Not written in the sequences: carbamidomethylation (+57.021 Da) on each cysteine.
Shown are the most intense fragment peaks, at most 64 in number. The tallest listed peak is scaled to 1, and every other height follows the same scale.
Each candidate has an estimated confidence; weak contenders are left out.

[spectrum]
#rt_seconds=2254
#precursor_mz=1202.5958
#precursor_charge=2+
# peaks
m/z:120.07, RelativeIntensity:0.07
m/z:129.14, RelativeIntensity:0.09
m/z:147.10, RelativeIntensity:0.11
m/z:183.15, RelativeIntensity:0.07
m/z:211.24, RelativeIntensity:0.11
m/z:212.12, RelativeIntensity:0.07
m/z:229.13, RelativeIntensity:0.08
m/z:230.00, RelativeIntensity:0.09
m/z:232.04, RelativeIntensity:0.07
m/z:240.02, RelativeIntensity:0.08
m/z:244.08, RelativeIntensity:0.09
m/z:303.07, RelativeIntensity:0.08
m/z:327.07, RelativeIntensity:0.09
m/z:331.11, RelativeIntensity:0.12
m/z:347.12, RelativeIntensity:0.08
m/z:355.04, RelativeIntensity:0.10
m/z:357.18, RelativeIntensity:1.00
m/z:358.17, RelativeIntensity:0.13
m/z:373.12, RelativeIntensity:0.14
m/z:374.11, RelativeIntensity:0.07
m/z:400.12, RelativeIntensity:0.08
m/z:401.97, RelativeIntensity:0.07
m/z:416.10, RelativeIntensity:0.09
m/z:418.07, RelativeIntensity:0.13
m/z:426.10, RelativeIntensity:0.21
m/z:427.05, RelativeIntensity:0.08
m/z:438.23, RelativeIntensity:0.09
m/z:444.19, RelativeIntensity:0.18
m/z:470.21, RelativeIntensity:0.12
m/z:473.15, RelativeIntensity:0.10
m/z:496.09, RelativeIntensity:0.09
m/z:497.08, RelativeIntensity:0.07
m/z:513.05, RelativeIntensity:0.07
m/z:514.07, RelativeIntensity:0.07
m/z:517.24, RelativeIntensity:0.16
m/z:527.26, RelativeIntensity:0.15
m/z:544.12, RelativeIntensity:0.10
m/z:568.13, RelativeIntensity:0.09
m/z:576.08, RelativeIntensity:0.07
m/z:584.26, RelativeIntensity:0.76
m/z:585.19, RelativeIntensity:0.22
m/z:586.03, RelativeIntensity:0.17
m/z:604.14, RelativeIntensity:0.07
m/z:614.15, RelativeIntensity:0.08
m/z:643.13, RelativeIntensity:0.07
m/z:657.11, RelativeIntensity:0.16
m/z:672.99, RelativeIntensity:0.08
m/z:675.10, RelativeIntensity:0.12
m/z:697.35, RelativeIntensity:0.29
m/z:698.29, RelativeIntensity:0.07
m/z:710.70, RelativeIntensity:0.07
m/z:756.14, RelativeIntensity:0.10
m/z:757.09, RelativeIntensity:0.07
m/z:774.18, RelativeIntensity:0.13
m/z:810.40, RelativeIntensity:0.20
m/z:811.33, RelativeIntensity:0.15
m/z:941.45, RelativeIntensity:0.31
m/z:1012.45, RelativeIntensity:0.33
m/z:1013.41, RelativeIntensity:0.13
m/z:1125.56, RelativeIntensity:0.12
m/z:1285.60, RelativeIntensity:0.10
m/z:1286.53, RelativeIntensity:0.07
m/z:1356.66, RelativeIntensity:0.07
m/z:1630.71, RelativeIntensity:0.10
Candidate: GSIDACAVNCACLAMLIGGLPLK (secure)
PTMs: only the fixed ones
Formula: C101H174N28O31S4
Share of listed intensity explained: 67%
Backbone bonds with an ion: 17 of 22
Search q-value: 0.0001
Residues the ladder does not order: G1-D4, N9-C10, P21-L22
Ion assignments:
* 147.10 = y1
* 230.00 = a3
* 240.02 = b3-H2O
* 355.04 = b4-H2O
* 357.18 = y3
* 358.17 = y3 isotope
* 373.12 = b4
* 416.10 = a5
* 426.10 = b5-H2O
* 444.19 = b5
* 470.21 = y4
* 527.26 = y5
* 576.08 = a6
* 584.26 = y6
* 585.19 = y6 isotope
* 604.14 = b6
* 643.13 = y12 2+
* 657.11 = b7-H2O
* 675.10 = b7
* 697.35 = y7
* 698.29 = y7 isotope
* 756.14 = b8-H2O
* 774.18 = b8
* 810.40 = y8
* 941.45 = y9
* 1012.45 = y10
* 1013.41 = y10 isotope
* 1125.56 = y11
* 1285.60 = y12
* 1286.53 = y12 isotope
* 1356.66 = y13
* 1630.71 = y15

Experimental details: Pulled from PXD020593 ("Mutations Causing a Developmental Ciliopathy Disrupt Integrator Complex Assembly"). Species listed for the study: Drosophila melanogaster and Homo sapiens. Conditions of this sample: strain: S2. Digestion enzyme: trypsin. Tandem mass spectra were obtained on Orbitrap Fusion. Expect fragment mass errors of up to 0.5 m/z.